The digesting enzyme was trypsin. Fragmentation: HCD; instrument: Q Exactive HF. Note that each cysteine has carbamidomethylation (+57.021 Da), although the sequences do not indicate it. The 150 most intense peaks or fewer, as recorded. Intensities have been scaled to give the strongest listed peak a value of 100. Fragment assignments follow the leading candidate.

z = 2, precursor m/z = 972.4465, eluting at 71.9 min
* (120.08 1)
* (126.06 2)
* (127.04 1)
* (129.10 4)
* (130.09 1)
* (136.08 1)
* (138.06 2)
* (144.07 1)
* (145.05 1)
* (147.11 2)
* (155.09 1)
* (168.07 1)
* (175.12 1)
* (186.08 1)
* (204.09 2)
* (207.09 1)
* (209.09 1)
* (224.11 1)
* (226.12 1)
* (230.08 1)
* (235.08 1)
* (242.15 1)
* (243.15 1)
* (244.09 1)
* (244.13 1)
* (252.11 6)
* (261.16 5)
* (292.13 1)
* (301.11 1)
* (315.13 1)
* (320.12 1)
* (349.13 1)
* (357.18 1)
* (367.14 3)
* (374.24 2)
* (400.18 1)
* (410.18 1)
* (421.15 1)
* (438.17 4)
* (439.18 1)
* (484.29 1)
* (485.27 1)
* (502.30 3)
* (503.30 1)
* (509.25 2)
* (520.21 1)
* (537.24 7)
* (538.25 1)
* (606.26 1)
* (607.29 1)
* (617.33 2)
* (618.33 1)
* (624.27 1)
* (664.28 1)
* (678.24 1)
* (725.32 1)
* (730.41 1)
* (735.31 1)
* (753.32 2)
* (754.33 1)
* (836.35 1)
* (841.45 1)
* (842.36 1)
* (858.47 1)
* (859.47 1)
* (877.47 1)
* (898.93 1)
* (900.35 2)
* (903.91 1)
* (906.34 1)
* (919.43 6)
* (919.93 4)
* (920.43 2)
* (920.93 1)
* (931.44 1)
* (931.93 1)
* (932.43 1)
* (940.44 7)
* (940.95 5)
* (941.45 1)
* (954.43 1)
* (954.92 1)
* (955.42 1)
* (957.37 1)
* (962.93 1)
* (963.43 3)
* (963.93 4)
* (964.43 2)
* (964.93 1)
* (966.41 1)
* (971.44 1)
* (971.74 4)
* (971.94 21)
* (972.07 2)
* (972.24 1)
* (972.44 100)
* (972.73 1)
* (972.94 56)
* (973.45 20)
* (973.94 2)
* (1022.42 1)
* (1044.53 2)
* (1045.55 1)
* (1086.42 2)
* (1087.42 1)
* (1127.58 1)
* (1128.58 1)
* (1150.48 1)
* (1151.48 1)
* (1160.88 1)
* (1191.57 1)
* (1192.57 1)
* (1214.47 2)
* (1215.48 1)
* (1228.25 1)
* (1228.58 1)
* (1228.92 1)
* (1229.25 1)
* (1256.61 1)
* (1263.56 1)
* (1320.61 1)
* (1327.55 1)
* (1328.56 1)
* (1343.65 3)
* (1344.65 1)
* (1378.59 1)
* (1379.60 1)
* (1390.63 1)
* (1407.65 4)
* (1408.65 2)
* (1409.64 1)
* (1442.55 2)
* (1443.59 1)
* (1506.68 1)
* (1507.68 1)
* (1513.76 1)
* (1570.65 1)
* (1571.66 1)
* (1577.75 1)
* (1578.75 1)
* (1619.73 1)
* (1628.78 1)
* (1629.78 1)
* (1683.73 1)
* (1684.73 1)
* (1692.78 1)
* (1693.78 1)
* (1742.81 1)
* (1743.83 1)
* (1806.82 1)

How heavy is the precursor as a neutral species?
Take the m/z, subtract 1.00728, multiply what remains by 2, and you get 1942.878 Da.

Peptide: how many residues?
17 residues.

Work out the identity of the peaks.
[(147.11, "y1"), (261.16, "y2"), (374.24, "y3"), (502.30, "y4"), (617.33, "y5"), (730.41, "y6"), (858.47, "y7"), (1044.53, "y9"), (1191.57, "y10"), (1320.61, "y11"), (1407.65, "y12"), (1577.75, "y14"), (1692.78, "y15"), (1806.82, "y16"), (903.91, "y16(2+)"), (252.11, "b2"), (367.14, "b3"), (438.17, "b4"), (537.24, "b5"), (624.27, "b6"), (753.32, "b7"), (900.35, "b8"), (957.37, "b9"), (1086.42, "b10"), (1214.47, "b11"), (1327.55, "b12"), (664.28, "b12(2+)"), (1570.65, "b14"), (1683.73, "b15"), (842.36, "b15(2+)"), (129.10, "y1-18"), (130.09, "y1-17"), (243.15, "y2-18"), (244.13, "y2-17"), (484.29, "y4-18"), (485.27, "y4-17"), (841.45, "y7-17"), (1256.61, "y11-64"), (1343.65, "y12-64"), (1390.63, "y12-17"), (1513.76, "y14-64"), (1628.78, "y15-64"), (1742.81, "y16-64"), (235.08, "b2-17"), (349.13, "b3-18"), (421.15, "b4-17"), (520.21, "b5-17"), (606.26, "b6-18"), (735.31, "b7-18"), (836.35, "b8-64"), (1022.42, "b10-64"), (1150.48, "b11-64"), (1263.56, "b12-64"), (1378.59, "b13-64"), (1619.73, "b15-64"), (224.11, "a2"), (410.18, "a4"), (509.25, "a5"), (725.32, "a7"), (940.44, "prec-64(2+)"), (963.43, "prec-18(2+)"), (972.44, "prec(2+)"), (230.08, "int. ND"), (242.15, "int. QL"), (244.09, "int. DQ"), (301.11, "int. NDA"), (315.13, "int. GEQ"), (357.18, "int. QLD"), (400.18, "int. NDAV"), (439.18, "b4 13C"), (503.30, "y4 13C"), (538.25, "b5 13C"), (618.33, "y5 13C"), (754.33, "b7 13C"), (859.47, "y7 13C"), (940.95, "prec-64(2+) 13C"), (941.45, "prec-64(2+) 13C2"), (963.93, "prec-18(2+) 13C"), (964.43, "prec-18(2+) 13C2"), (964.93, "prec-18(2+) 13C3"), (972.94, "prec(2+) 13C"), (973.45, "prec(2+) 13C2"), (973.94, "prec(2+) 13C3"), (1087.42, "b10 13C"), (1151.48, "b11-64 13C"), (1192.57, "y10 13C"), (1215.48, "b11 13C"), (1328.56, "b12 13C"), (1344.65, "y12-64 13C"), (1379.60, "b13-64 13C"), (1408.65, "y12 13C"), (1409.64, "y12 13C2"), (1578.75, "y14 13C"), (1629.78, "y15-64 13C"), (1684.73, "b15 13C"), (1693.78, "y15 13C")]

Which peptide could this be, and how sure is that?
HNDAVSEM[+15.9949]GEQLDQLNK
Match confidence: near certain, 99%

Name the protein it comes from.
Myosin heavy chain, muscle (A0A8R2LWZ0), residues 1201 to 1217; the same sequence is also encoded elsewhere (other genes: 26).

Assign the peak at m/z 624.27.
Peak at m/z 624.27, assigned b6: the first 6 residues (HNDAVS), charge 1+.

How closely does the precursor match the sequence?
The mass error is +4.8 ppm, as the calculated m/z is 972.4418.